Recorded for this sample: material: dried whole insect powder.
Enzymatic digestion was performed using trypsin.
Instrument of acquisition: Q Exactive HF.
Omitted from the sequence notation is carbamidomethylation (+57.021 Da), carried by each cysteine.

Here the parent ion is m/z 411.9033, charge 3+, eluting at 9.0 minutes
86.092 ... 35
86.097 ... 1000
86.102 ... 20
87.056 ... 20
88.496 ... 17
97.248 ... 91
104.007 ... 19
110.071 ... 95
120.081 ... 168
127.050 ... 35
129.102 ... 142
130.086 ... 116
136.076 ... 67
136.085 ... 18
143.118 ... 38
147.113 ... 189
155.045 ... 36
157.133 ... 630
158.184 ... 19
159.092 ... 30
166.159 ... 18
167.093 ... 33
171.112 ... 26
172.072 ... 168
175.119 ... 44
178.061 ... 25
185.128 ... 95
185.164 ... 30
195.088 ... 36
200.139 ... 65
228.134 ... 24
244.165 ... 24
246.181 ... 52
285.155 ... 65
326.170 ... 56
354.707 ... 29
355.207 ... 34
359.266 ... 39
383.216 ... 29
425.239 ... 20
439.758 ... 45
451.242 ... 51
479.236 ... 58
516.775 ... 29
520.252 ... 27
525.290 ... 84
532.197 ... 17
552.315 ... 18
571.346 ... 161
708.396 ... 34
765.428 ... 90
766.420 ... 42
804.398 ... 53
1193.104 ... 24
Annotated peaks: [(147.113, "y1"), (246.181, "y2"), (359.266, "y3"), (571.346, "y5"), (708.396, "y6"), (354.707, "y6(2+)"), (765.428, "y7"), (383.216, "y7(2+)"), (439.758, "y8(2+)"), (525.290, "y10(2+)"), (185.128, "b2"), (129.102, "y1-18"), (130.086, "y1-17"), (516.775, "y10-17(2+)"), (157.133, "a2"), (143.118, "internal LG-28"), (167.093, "internal GH-28"), (171.112, "internal LG"), (172.072, "internal GN"), (195.088, "internal GH"), (200.139, "internal NI-28"), (228.134, "internal NI"), (285.155, "internal LGN"), (326.170, "internal PDI"), (425.239, "internal PDIV"), (86.097, "imm(L/I)"), (87.056, "imm(N)"), (110.071, "imm(H)")]
First choice: ALGNIGHPDIVK, probability 0.99
Modified residues: none | Formula: C55H92N16O16 | Intensity explained: 77% | Cleavages seen: 8 of 11 | Protein: Vitellogenin A (VgA, A0A1L5LBJ0) | Protein positions: 132-143 | Neutral mass: 1232.688 Da